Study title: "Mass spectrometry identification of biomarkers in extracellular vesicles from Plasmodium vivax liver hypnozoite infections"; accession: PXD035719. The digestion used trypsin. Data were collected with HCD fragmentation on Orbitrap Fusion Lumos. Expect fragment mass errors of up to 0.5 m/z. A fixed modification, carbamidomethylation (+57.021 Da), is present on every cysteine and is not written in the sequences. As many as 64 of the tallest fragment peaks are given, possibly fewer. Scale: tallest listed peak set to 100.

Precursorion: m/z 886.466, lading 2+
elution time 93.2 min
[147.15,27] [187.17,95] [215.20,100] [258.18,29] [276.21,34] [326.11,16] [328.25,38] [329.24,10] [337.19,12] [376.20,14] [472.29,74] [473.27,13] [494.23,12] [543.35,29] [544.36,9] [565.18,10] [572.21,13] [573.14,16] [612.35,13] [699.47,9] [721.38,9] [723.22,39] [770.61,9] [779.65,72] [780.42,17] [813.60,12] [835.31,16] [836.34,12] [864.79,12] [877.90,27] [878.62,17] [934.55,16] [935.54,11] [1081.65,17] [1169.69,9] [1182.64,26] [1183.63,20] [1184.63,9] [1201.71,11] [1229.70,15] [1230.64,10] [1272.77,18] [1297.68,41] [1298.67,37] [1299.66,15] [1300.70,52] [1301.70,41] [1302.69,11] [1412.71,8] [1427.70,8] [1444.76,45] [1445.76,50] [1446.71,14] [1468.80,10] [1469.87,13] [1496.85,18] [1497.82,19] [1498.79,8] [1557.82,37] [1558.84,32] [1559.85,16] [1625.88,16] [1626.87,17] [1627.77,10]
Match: not identified
Neutral mass: 1770.917 Da